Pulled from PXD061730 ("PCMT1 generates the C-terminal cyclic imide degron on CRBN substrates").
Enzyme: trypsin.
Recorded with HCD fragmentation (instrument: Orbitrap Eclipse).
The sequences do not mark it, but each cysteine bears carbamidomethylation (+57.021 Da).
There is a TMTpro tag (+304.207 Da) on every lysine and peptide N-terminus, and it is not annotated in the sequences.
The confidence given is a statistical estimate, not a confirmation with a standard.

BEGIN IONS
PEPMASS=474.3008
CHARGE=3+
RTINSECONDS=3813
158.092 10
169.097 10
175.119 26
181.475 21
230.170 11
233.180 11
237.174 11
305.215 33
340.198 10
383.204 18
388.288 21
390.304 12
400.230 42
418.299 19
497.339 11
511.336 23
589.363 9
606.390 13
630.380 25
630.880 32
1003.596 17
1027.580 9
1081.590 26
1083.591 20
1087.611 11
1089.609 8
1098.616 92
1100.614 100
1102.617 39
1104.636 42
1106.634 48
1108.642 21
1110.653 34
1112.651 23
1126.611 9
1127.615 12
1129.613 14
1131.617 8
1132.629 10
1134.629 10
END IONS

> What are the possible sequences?
IGNKPAGR (confidence 98%)

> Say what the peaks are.
158.092 [y1-NH3], 175.119 [y1], 305.215 [whole tag], 383.204 [y4-NH3], 390.304 [a1], 400.230 [y4], 418.299 [b1], 511.336 [b4²⁺], 589.363 [b3], 1003.596 [y7]